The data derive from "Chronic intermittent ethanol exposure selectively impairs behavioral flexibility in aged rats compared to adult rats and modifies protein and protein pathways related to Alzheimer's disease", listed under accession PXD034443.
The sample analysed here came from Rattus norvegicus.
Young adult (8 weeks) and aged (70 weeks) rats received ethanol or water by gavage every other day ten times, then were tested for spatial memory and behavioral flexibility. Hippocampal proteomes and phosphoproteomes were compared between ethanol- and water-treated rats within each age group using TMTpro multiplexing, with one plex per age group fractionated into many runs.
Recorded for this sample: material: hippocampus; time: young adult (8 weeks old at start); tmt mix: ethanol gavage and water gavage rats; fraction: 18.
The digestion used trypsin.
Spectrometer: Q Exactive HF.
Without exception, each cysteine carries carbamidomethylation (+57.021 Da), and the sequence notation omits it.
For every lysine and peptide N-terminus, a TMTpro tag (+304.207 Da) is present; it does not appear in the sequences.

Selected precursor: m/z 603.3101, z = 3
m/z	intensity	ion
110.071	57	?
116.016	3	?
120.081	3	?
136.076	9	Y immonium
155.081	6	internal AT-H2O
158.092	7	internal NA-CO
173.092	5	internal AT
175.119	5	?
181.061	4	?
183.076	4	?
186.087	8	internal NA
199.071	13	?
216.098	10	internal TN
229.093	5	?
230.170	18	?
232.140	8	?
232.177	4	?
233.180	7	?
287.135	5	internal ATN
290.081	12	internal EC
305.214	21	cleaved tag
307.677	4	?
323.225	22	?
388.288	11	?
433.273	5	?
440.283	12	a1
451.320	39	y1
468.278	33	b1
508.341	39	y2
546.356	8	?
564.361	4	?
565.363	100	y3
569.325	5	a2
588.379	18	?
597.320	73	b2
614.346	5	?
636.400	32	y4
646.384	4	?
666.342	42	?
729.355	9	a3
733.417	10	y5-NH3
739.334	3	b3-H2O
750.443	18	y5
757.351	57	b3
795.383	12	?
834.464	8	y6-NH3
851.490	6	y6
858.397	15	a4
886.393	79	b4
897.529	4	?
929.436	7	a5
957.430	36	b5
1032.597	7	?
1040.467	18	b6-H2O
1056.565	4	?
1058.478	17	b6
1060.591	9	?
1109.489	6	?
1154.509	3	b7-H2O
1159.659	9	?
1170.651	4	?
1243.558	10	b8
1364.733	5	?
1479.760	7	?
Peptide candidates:
1. YECEATNAGGK, probability 0.99
PTMs: only the fixed ones
Molecular formula: C64[13C]14H124N16[15N]4O26S
Calculated mass: 1806.9067 Da
Bond coverage: 10 of 10
Source protein: Leucine-rich repeat-containing protein 24 (Lrrc24, A0JPN8)
Location: 351-361
Protein's organism: Rattus norvegicus
Order taken from the database: none